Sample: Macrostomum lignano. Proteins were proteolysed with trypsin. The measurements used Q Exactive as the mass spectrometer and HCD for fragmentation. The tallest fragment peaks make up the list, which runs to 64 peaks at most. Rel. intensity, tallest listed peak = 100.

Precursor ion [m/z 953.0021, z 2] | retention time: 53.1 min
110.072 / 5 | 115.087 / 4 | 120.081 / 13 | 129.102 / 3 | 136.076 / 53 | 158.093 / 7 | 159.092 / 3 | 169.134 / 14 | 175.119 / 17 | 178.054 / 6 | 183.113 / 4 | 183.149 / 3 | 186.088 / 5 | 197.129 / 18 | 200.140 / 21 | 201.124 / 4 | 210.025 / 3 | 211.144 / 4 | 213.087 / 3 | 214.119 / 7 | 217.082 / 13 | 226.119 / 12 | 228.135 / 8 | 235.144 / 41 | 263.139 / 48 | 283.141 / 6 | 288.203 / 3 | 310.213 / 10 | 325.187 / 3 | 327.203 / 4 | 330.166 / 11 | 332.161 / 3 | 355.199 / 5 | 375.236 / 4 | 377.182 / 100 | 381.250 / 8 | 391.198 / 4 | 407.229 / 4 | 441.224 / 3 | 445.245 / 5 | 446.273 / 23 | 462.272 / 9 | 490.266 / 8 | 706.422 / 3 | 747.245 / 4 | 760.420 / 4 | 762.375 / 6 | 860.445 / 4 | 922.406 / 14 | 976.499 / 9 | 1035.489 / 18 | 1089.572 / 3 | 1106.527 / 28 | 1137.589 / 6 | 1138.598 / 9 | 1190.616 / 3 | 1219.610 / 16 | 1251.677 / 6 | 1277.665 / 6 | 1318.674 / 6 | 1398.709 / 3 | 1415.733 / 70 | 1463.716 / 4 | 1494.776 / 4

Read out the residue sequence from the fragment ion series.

At charge 2+, a precursor m/z of 953.0021 gives a neutral mass of 1903.990 Da.

Here is the y series, read from the C-terminus and starting from water plus a proton (19.018):
y1 175.119: +156.101 = R
y2 288.203: +113.084 = L/I
y3 375.236: +87.033 = S
y4 446.273: +71.037 = A
y? 762.375: +316.102 = a gap of unknown composition
y? 922.406: +160.031 = C(+57.02)
y? 1035.489: +113.083 = L/I
y? 1106.527: +71.038 = A
y? 1219.610: +113.083 = L/I
y? 1318.674: +99.064 = V
y? 1415.733: +97.059 = P
Remainder from the last y ion to MH+: 489.26 = a gap of unknown composition

We read the b series from the N-terminus, starting from a proton (1.007):
b2 263.139: +262.132 = a gap (could be V + Y, in either order)
b3 377.182: +114.043 = N
b4 490.266: +113.084 = L/I

Putting the steps together: {262.132}NLPVLALC[+57.0215]{316.102}ASLR. This is not a full sequence. L stands for leucine or isoleucine, which have the same mass.

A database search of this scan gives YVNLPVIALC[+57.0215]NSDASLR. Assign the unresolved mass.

262.132 Da is YV, whose residues add up to 262.132.
316.102 Da is NSD, whose residues add up to 316.102.
Peptide mass: 1903.983 Da (calculated).

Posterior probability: 0.99
Peak labels: 175.119 y1; 288.203 y2; 375.236 y3; 446.273 y4; 762.375 y7; 922.406 y8; 1035.489 y9; 1106.527 y10; 1219.610 y11; 1318.674 y12; 1415.733 y13; 263.139 b2; 377.182 b3; 490.266 b4; 158.093 y1-NH3; 1398.709 y13-NH3; 235.144 a2; 462.272 a4; 169.134 internal PV-CO; 183.113 internal SL-H2O; 183.149 internal LP-CO; 197.129 internal PV; 200.140 internal NL-CO; 201.124 internal SL; 211.144 internal LP; 214.119 internal VN; 228.135 internal NL; 310.213 internal LPV; 325.187 internal NLP; 327.203 internal VNL; 381.250 internal PVIA; 136.076 Imm-Y